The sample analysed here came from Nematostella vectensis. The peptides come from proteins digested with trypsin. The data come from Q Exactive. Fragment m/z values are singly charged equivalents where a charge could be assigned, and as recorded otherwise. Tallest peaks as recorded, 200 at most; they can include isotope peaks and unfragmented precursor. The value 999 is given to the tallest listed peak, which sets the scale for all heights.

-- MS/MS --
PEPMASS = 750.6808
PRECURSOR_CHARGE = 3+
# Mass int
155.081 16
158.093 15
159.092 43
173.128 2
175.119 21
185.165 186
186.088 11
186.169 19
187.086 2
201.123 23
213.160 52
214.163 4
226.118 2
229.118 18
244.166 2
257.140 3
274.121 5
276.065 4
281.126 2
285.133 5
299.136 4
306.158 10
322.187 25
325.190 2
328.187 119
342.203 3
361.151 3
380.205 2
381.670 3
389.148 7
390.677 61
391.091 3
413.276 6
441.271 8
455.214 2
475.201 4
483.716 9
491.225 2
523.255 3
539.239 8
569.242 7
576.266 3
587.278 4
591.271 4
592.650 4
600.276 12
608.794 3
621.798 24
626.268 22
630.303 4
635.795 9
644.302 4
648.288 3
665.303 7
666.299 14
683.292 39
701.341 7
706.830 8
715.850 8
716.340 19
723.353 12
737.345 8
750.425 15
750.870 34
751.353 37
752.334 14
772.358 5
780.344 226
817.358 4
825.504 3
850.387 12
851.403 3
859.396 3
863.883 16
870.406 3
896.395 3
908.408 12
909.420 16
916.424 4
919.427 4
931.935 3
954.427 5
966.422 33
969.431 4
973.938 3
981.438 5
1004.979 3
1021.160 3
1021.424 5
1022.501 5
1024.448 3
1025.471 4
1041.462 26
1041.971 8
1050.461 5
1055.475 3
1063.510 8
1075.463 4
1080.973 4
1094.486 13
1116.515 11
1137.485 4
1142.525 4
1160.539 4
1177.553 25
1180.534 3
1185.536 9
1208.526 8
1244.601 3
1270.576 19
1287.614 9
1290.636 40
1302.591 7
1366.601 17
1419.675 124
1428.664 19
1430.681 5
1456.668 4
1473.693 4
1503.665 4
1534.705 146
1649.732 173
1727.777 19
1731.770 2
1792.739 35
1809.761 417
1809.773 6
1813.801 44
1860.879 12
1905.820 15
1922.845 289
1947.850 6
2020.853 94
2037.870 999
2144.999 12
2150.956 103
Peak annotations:
internal GP 155.081
y1-NH3 158.093
y1 175.119
a2 185.165
a2 13C 186.169
internal ID-CO 201.123
b2 213.160
b2 13C 214.163
internal ID 229.118
internal LC[+57.0215] 274.121
internal C[+57.0215]D 276.065
b3 328.187
internal IDL 342.203
internal DLC[+57.0215] 389.148
internal C[+57.0215]DD 391.091
a4 413.276
b4 441.271
y9-H2O++ 523.255
y5 666.299
y12-H2O++ 701.341
y7 850.387
b9-H2O 1055.475
y9 1063.510
y10 1177.553
y11 1290.636
y12 1419.675
y13 1534.705
y14 1649.732
y15-NH3 1792.739
y15 1809.761
y16-NH3 1905.820
y16 1922.845
y17-NH3 2020.853
y17 2037.870
y18 2150.956
Interpretation: VIDLC[+57.0215]DDEINRGPSPC[+57.0215]YAR
Confidence in the match: 99%
Modifications: carbamidomethylation on C5 and carbamidomethylation on C16 | Molecular formula: C93H148N28O33S2 | Theoretical neutral mass: 2249.0205 Da | Bonds covered: 13 of 18 | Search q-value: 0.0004 | From protein: Mitochondrial import receptor subunit TOM70 (NEMVEDRAFT_v1g234457, A7RTM1) | Taxon: Nematostella vectensis | Measured neutral mass: 2249.021 Da